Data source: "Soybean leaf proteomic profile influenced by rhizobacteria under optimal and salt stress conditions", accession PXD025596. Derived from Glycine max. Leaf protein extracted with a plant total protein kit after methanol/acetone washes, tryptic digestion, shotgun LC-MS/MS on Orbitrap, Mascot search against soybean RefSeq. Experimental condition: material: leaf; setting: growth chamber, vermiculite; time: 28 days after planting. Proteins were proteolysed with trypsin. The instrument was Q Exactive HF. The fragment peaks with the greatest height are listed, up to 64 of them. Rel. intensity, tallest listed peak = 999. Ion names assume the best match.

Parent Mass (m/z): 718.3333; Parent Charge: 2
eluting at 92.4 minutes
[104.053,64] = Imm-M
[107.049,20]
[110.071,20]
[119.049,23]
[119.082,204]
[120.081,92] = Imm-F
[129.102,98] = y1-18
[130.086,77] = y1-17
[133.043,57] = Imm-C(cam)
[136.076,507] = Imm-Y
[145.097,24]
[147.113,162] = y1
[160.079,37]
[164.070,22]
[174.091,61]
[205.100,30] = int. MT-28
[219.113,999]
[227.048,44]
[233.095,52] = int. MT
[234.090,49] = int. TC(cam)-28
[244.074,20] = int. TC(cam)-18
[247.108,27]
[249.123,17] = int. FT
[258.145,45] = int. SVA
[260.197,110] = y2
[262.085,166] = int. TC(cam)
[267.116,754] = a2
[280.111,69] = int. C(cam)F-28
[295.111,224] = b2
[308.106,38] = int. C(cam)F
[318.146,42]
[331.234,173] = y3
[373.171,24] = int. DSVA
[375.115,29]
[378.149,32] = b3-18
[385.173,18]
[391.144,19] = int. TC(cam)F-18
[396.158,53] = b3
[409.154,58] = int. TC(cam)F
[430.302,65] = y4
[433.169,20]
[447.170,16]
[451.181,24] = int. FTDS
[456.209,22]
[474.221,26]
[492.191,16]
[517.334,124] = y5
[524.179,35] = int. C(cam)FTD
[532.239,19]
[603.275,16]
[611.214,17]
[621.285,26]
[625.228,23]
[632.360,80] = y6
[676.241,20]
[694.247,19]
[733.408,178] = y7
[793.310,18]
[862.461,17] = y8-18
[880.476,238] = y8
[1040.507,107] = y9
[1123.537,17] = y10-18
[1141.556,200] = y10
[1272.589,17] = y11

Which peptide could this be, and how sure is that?
YMTC(cam)FTDSVALK
ID confidence: confident

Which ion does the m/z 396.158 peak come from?
m/z: 396.158 | Ion: b3 | Description: the first 3 residues (YMT), charge 1+